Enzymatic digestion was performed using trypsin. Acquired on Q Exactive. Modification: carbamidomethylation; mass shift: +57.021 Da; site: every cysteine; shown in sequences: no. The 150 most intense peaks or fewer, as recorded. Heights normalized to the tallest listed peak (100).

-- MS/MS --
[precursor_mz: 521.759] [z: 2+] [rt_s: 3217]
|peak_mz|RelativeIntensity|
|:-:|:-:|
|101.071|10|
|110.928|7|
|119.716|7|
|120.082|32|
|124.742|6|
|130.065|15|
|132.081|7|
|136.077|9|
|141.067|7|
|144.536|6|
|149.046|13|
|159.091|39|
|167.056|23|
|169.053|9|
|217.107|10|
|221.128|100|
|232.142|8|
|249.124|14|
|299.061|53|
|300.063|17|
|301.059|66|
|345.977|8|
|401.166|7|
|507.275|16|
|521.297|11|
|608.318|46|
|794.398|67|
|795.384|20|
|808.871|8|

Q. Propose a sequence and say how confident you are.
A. TFWTQFGR
Estimated probability: 99%

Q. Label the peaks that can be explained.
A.
m/z 101.071: immonium Q
m/z 120.082: immonium F
m/z 159.091: immonium W
m/z 221.128: a2
m/z 232.142: y2
m/z 249.124: b2
m/z 507.275: y4
m/z 608.318: y5
m/z 794.398: y6

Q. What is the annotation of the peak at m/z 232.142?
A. m/z 232.142 represents y2, namely the last 2 residues (GR), charge 1+.

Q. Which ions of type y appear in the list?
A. y2, y4, y5 and y6.

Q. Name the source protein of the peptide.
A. Chaperone protein HtpG (htpG, P9WMJ7), residues 390 to 397.

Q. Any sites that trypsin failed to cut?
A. None present.